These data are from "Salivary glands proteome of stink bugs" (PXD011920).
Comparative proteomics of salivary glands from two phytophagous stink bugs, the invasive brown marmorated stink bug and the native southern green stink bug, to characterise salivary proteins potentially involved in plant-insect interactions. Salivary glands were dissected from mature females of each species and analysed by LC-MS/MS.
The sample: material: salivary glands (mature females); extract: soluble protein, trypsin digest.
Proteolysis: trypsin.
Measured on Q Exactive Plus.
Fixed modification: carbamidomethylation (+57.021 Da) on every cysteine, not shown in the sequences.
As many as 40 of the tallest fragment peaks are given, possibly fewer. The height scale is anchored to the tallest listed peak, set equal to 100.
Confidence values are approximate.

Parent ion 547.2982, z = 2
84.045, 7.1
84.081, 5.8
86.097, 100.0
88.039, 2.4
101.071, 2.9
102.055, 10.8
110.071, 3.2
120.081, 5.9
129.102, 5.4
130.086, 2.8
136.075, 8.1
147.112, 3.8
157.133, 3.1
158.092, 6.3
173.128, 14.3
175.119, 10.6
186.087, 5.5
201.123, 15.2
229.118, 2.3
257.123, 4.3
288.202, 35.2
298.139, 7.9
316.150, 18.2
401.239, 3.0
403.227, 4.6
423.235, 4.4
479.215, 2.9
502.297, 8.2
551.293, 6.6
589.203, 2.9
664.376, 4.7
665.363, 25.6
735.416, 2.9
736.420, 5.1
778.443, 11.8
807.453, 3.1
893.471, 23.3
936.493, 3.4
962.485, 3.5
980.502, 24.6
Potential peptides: {"ISDLYVDLR": "99%"}
Mods: none; Elemental formula: C49H80N12O16; Theoretical neutral mass: 1092.5815 Da; Precursor error: +0.3 ppm; Bond coverage: 8 of 8
Explained peaks:
* 86.097 = imm(L/I)
* 288.202 = y2
* 665.363 = y5
* 980.502 = y8
* 893.471 = y7
* 316.150 = b3
* 201.123 = b2
* 173.128 = a2
* 778.443 = y6
* 175.119 = y1
* 502.297 = y4
* 136.075 = imm(Y)
* 298.139 = b3-H2O
* 158.092 = y1-NH3
* 403.227 = y3
* 962.485 = y8-H2O
* 479.215 = SDLY internal
* 88.039 = imm(D)
* 229.118 = DL internal